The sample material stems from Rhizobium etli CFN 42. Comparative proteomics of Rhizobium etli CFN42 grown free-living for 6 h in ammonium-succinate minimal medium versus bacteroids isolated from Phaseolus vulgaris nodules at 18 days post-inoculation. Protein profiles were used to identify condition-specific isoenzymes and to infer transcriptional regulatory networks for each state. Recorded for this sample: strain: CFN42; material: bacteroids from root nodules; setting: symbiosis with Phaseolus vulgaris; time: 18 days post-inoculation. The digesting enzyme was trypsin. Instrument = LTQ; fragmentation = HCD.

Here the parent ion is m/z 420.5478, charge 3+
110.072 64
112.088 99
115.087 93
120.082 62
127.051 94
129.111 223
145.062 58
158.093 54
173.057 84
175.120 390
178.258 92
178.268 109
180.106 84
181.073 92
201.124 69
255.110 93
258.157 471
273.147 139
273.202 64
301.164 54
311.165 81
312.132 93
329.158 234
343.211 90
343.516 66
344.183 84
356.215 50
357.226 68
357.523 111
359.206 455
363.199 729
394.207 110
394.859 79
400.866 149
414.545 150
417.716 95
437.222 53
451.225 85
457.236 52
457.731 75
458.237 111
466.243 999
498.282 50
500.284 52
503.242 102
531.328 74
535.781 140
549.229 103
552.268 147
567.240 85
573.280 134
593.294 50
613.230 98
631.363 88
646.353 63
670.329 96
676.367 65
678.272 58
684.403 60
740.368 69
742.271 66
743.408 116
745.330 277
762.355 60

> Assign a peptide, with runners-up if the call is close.
GDRPFGDRPSR (99%)

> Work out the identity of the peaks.
immonium R-NH3 (112.088), immonium F (120.082), a2+ (145.062), y1-NH3+ (158.093), b2+ (173.057), y1+ (175.120), y3++ (180.106), y4++ (258.157), a3+ (301.164), y8+++ (311.165), b3-NH3+ (312.132), b3+ (329.158), y6++ (344.183), y3+ (359.206), y9+++ (363.199), precursor-H2O+++ (414.545), y7++ (417.716), b8++ (451.225), y8-H2O++ (457.236), y8-NH3++ (457.731), y8++ (466.243), y4-NH3+ (498.282), y9-NH3++ (535.781), b5+ (573.280), y10-NH3++ (593.294), y6-NH3+ (670.329), b7+ (745.330)